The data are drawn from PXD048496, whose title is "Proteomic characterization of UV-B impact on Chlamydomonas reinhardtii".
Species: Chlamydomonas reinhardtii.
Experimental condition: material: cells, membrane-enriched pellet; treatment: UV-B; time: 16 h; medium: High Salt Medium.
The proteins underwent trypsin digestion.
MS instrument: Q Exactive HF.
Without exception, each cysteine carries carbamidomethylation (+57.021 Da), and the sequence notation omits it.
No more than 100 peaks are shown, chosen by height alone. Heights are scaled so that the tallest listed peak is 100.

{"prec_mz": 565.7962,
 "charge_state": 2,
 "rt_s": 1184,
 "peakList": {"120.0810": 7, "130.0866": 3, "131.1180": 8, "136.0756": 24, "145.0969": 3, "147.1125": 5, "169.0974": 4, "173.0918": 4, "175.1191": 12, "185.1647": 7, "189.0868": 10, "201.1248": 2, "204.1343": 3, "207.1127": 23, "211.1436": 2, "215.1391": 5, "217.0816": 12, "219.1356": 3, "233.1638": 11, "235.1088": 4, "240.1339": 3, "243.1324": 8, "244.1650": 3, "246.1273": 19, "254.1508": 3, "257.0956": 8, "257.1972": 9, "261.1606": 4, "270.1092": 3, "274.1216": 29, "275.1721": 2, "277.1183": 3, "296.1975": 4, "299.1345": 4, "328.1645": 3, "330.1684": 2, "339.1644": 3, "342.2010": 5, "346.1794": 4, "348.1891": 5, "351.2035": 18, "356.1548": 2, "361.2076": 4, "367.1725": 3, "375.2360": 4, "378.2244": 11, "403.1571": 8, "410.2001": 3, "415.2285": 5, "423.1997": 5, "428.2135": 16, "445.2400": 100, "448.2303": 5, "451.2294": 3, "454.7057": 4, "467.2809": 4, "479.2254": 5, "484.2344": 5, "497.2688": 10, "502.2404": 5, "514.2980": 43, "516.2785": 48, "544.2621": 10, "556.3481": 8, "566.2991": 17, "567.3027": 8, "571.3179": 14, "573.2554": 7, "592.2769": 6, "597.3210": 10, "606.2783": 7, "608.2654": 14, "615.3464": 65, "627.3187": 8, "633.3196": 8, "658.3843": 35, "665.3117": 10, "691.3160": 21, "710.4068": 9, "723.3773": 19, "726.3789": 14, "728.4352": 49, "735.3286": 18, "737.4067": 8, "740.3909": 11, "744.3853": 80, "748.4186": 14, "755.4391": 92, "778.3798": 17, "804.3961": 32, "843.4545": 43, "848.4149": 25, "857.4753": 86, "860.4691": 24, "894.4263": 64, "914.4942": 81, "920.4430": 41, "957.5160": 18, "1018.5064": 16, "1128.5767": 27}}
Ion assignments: y_1-NH3 130.09; y_1 147.11; a_2 246.13; b_2 274.12; int PNS 299.13; int IEV 342.20; y_3 348.19; y_4-NH3 428.21; y_4 445.24; y_5 516.28; y_6 615.35; y_7-H2O 726.38; y_7 744.39; y_8 857.48
Assignment: LCIEVAPNSK 0.99
Modifications: only the fixed ones; Formula: C48H83N13O16S; Intensity explained: 30%; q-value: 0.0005